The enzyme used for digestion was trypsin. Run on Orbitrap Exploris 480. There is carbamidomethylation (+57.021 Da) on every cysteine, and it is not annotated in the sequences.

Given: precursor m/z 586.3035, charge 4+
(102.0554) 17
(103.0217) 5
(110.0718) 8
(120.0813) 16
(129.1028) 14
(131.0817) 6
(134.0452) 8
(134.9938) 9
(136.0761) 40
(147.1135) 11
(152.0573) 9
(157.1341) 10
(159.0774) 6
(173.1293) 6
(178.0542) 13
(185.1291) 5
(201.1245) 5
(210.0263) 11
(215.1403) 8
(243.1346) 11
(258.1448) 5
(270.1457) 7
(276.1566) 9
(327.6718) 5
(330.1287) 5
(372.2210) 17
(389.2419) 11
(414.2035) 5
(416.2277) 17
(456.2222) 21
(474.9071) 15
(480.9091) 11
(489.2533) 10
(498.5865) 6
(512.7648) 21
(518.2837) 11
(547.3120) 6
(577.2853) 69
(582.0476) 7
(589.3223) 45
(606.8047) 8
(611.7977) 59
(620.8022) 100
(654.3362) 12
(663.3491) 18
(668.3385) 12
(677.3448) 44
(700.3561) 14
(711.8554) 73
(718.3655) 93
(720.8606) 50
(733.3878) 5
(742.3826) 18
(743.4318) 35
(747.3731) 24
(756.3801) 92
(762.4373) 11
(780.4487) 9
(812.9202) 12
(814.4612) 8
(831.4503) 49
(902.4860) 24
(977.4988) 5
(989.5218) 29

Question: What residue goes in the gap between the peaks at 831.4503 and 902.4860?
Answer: Spacing 71.0357 -> alanine (A), residue mass 71.0371.

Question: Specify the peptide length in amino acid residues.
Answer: The peptide has 20 residues.

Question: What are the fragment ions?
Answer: y1 +K = 147.11, y2 +E = 276.16, y3 +L = 389.24, y4 +E = 518.28, y5 +A = 589.32, y6 +E = 718.37, y7 +I = 831.45, y7^2 = 416.23, y8 +A = 902.49, y9 +S = 989.52, b5 = 654.34, b5^2 = 327.67, b7^2 +QE = 456.22, b8^2 +L = 512.76, b9^2 +E = 577.29, b10^2 +S = 620.80, b10^3 = 414.20, b11^2 +L = 677.34, b12^2 +S = 720.86, b12^3 = 480.91, b13^2 +A = 756.38, b14^2 +I = 812.92, y1-H2O = 129.10, y2-H2O = 258.14, y6-H2O = 700.36, b10-H2O^2 = 611.80, b11-H2O^2 = 668.34, b12-H2O^2 = 711.86, b13-H2O^2 = 747.37, precursor-NH3^4 = 582.05, SA-CO internal = 131.08, AI-CO internal = 157.13, SA internal = 159.08, SL-CO internal = 173.13, AI internal = 185.13, SL internal = 201.12, EL-CO internal = 215.14, EL internal = 243.13, EAE internal = 330.13, imm(E) = 102.06

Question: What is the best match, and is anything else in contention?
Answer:
* RRPEDQELESLSAIEAELEK (99%)

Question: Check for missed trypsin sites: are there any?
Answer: 1; cleavage was missed after R1.

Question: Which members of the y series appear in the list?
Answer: y1, y2, y3, y4, y5, y6, y7, y8 and y9.